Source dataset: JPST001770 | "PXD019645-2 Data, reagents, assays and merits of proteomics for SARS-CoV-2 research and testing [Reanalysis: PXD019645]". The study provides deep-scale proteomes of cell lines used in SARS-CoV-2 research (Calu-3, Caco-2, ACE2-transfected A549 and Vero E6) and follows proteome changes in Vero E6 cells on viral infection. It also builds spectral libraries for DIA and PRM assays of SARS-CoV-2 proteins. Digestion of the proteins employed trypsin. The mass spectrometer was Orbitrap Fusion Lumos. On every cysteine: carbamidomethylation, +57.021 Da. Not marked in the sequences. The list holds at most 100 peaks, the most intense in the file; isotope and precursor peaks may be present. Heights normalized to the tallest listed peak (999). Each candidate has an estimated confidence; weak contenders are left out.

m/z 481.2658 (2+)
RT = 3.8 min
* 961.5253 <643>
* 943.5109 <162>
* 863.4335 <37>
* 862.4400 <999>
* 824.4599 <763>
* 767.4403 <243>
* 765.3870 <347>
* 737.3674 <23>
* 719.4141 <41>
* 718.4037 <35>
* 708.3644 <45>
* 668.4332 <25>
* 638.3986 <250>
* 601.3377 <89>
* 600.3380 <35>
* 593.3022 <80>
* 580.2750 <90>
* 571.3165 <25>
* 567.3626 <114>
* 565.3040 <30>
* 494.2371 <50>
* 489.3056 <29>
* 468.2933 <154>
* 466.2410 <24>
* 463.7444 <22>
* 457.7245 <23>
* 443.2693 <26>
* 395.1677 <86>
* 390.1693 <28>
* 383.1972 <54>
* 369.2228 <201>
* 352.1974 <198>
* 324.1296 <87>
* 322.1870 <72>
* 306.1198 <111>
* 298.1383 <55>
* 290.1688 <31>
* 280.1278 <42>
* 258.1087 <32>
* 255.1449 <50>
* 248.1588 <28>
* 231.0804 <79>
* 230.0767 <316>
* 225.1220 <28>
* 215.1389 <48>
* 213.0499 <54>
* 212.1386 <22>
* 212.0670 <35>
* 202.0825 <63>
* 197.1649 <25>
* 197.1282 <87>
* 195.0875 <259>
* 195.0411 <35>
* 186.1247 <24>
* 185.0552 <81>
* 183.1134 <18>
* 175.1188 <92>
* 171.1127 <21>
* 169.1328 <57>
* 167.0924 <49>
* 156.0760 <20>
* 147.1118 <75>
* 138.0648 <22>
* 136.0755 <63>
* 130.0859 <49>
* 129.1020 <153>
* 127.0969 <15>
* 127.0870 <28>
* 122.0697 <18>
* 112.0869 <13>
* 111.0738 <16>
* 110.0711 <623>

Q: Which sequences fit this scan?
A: HGEAVVPPR - confident, 99%

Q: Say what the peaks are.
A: {"175.12": "y1", "369.22": "y3", "468.29": "y4", "567.36": "y5", "638.40": "y6", "767.44": "y7", "824.46": "y8", "195.09": "b2", "324.13": "b3", "395.17": "b4", "494.24": "b5", "593.30": "b6", "255.14": "y2-NH3", "352.20": "y3-NH3", "306.12": "b3-H2O", "167.09": "a2", "466.24": "a5", "961.53": "prec", "169.13": "int VP-CO", "171.11": "int AV", "197.13": "int VP", "258.11": "int GEA", "110.07": "imm. H", "112.09": "imm. R-NH3", "111.07": "imm. H iso1"}

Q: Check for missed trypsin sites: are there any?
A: No missed cleavages.